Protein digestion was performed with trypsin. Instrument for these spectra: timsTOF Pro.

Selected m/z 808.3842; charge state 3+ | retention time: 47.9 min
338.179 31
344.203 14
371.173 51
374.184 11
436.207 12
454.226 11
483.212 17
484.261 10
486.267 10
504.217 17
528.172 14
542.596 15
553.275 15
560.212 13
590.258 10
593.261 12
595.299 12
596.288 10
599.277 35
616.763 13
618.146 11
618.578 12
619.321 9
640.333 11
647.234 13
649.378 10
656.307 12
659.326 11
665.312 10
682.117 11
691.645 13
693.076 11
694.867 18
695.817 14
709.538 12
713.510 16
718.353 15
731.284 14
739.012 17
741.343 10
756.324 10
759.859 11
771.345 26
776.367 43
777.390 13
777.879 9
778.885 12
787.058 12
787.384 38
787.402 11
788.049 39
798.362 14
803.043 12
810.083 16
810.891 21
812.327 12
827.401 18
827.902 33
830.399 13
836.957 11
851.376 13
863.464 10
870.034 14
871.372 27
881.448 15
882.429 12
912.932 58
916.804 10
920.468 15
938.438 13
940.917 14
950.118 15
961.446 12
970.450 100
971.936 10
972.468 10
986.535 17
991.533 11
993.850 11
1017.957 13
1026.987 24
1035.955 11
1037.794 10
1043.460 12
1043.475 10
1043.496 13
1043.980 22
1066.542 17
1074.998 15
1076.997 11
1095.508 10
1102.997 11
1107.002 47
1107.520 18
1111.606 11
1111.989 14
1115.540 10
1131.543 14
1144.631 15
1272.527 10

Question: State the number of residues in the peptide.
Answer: Peptide length = 21 residues.

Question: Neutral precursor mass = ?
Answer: Take the m/z, subtract 1.00728, multiply what remains by 3, and you get 2422.131 Da.

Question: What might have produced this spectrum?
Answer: PLC(cam)IDGNPVLLSHHNVM(ox)GDYR
ID confidence: 99%
Alternatives: n/a

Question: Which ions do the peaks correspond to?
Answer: y2 +YR at 338.18 | y6 at 756.32 | y8++ +HN at 504.22 | y13++ at 778.89 | y14++ +P at 827.40 | y16++ +GN at 912.93 | y17++ +D at 970.45 | y18++ +I at 1026.99 | y19++ +C(cam) at 1107.00 | b3 +PLC(cam) at 371.17 | b4 +I at 484.26 | b5 +D at 599.28 | b6 +G at 656.31 | b14++ at 777.39 | b19++ at 1043.50 | y5-CH4SO at 593.26 | y17-H2O++ at 961.45 | y19-CH4SO++ at 1075.00 | y14++ isotope at 827.90

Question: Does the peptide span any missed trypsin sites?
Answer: Zero missed sites.

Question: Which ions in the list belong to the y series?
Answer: y2, y6, y8, y13, y14, y16, y17, y18 and y19.